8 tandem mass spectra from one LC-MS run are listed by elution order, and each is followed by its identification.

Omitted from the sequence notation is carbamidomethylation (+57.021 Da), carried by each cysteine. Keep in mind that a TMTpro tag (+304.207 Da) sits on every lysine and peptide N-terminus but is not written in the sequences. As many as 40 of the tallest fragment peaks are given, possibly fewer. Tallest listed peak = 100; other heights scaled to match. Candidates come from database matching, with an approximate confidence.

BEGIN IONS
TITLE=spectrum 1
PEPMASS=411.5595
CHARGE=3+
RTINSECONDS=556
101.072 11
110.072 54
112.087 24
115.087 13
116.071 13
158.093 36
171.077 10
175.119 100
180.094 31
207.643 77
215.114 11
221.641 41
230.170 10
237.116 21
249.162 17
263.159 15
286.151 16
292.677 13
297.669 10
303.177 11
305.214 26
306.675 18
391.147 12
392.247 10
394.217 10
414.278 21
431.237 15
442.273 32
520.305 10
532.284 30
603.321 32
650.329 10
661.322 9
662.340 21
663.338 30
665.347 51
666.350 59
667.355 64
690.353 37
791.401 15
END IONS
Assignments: y1 (175.119), imm(H) (110.072), b1^2 (221.641), y6 (690.353), y1-NH3 (158.093), b1 (442.273), y5 (603.321), y4 (532.284), cleaved tag (305.214), imm(R-NH3) (112.087), a1 (414.278), b3-H2O^2 (306.675), y2-NH3 (286.151), y3 (431.237), y7 (791.401), b2-H2O^2 (263.159), y2 (303.177), imm(Q) (101.072)
Leading candidate: HTSATQQR
Estimated probability: 0.99
Modified residues: only the fixed ones | Precursor mass error: -2.2 ppm | Matched intensity: 51% | Neutral mass: 1231.657 Da

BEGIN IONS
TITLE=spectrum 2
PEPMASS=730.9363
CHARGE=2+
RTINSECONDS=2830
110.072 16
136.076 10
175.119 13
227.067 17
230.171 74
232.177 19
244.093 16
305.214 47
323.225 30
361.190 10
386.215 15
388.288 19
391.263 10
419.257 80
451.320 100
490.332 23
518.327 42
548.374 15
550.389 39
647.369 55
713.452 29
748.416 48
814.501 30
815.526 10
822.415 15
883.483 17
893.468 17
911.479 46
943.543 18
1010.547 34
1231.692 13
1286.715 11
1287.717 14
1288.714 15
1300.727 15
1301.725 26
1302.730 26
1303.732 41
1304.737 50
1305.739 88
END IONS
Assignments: y1 (451.320), b1 (419.257), b3 (647.369), b4 (748.416), cleaved tag (305.214), b5 (911.479), b2 (518.327), y2 (550.389), b6 (1010.547), y4 (814.501), y3 (713.452), a2 (490.332), y5 (943.543), b5-H2O (893.468), a5 (883.483), imm(Y) (136.076), a1 (391.263)
Leading candidate: NVETYVK
Estimated probability: 0.99
Modified residues: only the fixed ones | Precursor mass error: +3.3 ppm | Matched intensity: 53% | Neutral mass: 1459.858 Da

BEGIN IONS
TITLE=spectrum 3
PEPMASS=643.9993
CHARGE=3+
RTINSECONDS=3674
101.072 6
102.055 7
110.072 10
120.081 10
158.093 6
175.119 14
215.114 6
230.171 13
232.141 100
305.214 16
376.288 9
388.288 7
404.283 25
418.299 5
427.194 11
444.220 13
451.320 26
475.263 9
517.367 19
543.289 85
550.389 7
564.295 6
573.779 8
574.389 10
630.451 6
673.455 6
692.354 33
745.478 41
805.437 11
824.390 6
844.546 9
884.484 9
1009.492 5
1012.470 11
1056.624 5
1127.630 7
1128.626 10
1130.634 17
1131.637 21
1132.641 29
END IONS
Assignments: b4 (692.354), cleaved tag (305.214), y1 (175.119), b5 (805.437), y9 (1012.470), imm(F) (120.081), y4 (475.263), b3 (564.295), imm(Q) (101.072), y7 (824.390), y1-NH3 (158.093)
Leading candidate: DGSQLLSTSFDQTAR
Estimated probability: 0.99
Modified residues: only the fixed ones | Precursor mass error: -0.2 ppm | Matched intensity: 20% | Neutral mass: 1928.976 Da

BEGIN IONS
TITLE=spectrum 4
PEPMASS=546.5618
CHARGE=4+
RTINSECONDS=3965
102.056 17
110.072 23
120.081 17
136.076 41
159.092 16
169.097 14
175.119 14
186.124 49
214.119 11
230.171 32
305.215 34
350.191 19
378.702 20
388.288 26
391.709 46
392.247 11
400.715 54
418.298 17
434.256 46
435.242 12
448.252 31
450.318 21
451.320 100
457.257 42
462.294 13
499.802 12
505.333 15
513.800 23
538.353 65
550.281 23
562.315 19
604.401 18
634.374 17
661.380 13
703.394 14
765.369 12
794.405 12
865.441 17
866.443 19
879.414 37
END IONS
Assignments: y1 (451.320), y2 (538.353), b4^2 (400.715), b4-H2O^2 (391.709), b1 (434.256), b5^2 (457.257), imm(Y) (136.076), cleaved tag (305.215), b5-H2O^2 (448.252), b6^2 (513.800), imm(H) (110.072), b2 (562.315), b3^2 (350.191), imm(E) (102.056)
Leading candidate: EQHTLIIYDDLSK
Estimated probability: 0.99
Modified residues: only the fixed ones | Precursor mass error: +2.3 ppm | Matched intensity: 54% | Protein's organism: Arabidopsis thaliana | Neutral mass: 2182.218 Da

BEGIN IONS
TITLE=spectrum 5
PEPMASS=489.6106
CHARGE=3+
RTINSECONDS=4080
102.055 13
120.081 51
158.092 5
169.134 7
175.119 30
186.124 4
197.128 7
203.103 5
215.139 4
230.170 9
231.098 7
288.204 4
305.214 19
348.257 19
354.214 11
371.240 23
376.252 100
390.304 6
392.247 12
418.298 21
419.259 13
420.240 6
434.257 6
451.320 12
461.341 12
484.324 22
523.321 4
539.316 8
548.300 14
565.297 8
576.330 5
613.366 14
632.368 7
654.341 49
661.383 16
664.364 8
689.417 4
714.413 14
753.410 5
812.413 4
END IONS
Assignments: imm(F) (120.081), b3 (654.341), y1 (175.119), y3 (371.240), y4 (484.324), cleaved tag (305.214), y5 (613.366), y6 (714.413), imm(E) (102.055), b1 (392.247), y3-NH3 (354.214), b2 (539.316), TE internal (231.098), PV-CO internal (169.134), PV internal (197.128), TE-CO internal (203.103), y1-NH3 (158.092), b4 (753.410), y3^2 (186.124)
Leading candidate: SFDVTELPVR
Estimated probability: 0.99
Modified residues: only the fixed ones | Precursor mass error: -0.1 ppm | Matched intensity: 52% | Neutral mass: 1465.810 Da

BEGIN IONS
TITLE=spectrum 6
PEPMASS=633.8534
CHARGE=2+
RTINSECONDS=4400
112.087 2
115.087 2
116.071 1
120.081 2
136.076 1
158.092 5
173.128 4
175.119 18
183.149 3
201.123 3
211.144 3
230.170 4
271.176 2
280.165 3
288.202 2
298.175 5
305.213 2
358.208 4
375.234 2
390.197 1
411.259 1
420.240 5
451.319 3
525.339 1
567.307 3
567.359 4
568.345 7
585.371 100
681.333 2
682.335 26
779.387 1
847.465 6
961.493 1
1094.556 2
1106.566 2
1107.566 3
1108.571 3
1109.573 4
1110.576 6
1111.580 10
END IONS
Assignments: y5 (585.371), b3 (682.335), y1 (175.119), y5-NH3 (568.345), y7 (847.465), b1 (420.240), PLS internal (298.175), y1-NH3 (158.092), y3-NH3 (358.208), y5-H2O (567.359), LS-CO internal (173.128), LS internal (201.123), PL-CO internal (183.149), PL internal (211.144), PLS-H2O internal (280.165), b2 (567.307), y2-NH3 (271.176), imm(F) (120.081), y2 (288.202), cleaved tag (305.213), imm(R-NH3) (112.087), y3 (375.234), b6-H2O (961.493), PLSL internal (411.259), b4 (779.387)
Leading candidate: DFDPLSLR
Estimated probability: 0.99
Modified residues: only the fixed ones | Precursor mass error: -1.4 ppm | Matched intensity: 82% | Neutral mass: 1265.692 Da

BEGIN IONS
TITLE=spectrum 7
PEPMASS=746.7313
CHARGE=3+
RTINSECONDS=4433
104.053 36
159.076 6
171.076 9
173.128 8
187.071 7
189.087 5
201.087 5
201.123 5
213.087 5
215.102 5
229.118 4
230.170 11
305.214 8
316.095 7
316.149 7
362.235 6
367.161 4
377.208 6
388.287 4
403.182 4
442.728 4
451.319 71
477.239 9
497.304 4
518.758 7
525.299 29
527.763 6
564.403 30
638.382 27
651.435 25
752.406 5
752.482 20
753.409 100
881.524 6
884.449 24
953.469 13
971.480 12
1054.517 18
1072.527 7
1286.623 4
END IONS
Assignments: b4 (753.409), y1 (451.319), imm(M) (104.053), y2 (564.403), b2 (525.299), b3 (638.382), y3 (651.435), b5 (884.449), y4 (752.482), b7-H2O (1054.517), b6-H2O (953.469), b6 (971.480), ST-H2O internal (171.076), TV-CO internal (173.128), cleaved tag (305.214), TVD internal (316.149), b7 (1072.527), DA internal (187.071), b1 (362.235), y5 (881.524), DA-CO internal (159.076), VD internal (215.102), TV internal (201.123), AE internal (201.087), ST internal (189.087), STVD internal (403.182), ID internal (229.118), b9 (1286.623), a2 (497.304)
Leading candidate: GYIDMSTVDAETSLK
Estimated probability: 0.99
Modified residues: only the fixed ones | Precursor mass error: -1.1 ppm | Matched intensity: 88% | Neutral mass: 2237.172 Da

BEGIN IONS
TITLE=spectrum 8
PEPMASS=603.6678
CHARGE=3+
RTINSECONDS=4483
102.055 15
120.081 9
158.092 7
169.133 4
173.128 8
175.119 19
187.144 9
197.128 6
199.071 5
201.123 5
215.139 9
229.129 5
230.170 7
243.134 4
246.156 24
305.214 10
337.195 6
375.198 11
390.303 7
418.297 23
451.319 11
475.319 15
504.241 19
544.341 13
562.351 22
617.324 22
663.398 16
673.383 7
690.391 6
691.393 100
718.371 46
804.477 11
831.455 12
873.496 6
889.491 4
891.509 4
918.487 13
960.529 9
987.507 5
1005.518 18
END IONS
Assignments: b4 (691.393), y6 (718.371), y2 (246.156), b1 (418.297), b3 (562.351), y5 (617.324), y4 (504.241), y1 (175.119), y9 (1005.518), a4 (663.398), imm(E) (102.055), b2 (475.319), y8 (918.487), b3-H2O (544.341), y7 (831.455), y3 (375.198), b5 (804.477), cleaved tag (305.214), LT-CO internal (187.144), b7-H2O (960.529), LT internal (215.139), IS-CO internal (173.128), a1 (390.303), b4-H2O (673.383), y1-NH3 (158.092), LT-H2O internal (197.128), b6-H2O (873.496), y9-H2O (987.507), y2-NH3 (229.129), IS internal (201.123), EI internal (243.134), b6 (891.509)
Leading candidate: IGSEISSLTLEEAR
Estimated probability: 0.99
Modified residues: only the fixed ones | Precursor mass error: -2.0 ppm | Matched intensity: 91% | Neutral mass: 1807.982 Da

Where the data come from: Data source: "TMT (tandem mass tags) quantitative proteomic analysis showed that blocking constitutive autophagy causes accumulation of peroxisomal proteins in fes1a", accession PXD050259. Derived from Arabidopsis thaliana. Conditions of this sample: material: seedlings; medium: MS solid medium. Proteolysis: trypsin. Data were collected with HCD fragmentation on Q Exactive HF.